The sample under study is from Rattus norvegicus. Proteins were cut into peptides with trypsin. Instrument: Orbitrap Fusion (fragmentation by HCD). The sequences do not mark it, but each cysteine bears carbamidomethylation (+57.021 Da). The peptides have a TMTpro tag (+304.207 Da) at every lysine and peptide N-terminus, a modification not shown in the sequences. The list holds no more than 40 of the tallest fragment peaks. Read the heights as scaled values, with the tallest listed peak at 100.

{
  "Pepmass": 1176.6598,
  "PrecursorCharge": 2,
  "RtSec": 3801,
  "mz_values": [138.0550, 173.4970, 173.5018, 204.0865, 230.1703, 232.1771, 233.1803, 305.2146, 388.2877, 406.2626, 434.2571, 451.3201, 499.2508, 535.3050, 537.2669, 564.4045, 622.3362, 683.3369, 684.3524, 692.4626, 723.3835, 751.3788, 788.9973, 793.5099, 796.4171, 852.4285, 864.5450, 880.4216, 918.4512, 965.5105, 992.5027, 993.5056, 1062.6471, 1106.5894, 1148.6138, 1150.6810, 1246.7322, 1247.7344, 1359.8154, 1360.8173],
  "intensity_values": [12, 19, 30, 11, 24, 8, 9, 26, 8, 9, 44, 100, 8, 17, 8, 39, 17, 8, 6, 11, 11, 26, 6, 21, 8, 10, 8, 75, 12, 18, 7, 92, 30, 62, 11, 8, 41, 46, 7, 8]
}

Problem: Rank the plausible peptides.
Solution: ETSEELLPSPTATQIK [99%]

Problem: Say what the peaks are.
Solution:
m/z 451.3201: y1+
m/z 993.5056: b6+
m/z 880.4216: b5+
m/z 1106.5894: b7+
m/z 1247.7344: y9+ isotope
m/z 434.2571: b1+
m/z 1246.7322: y9+
m/z 564.4045: y2+
m/z 1062.6471: y7+
m/z 305.2146: cleaved tag
m/z 751.3788: b4+
m/z 793.5099: y4+
m/z 965.5105: a6+
m/z 622.3362: b3+
m/z 535.3050: b2+
m/z 692.4626: y3+
m/z 723.3835: a4+
m/z 852.4285: a5+
m/z 406.2626: a1+
m/z 864.5450: y5+
m/z 1360.8173: y10+ isotope
m/z 499.2508: internal-PTATQ
m/z 1359.8154: y10+

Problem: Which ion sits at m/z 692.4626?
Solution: m/z 692.4626 represents y3+, namely the last 3 residues (QIK), charge 1+.

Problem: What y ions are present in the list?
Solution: y1, y2, y3, y4, y5, y7, y9 and y10.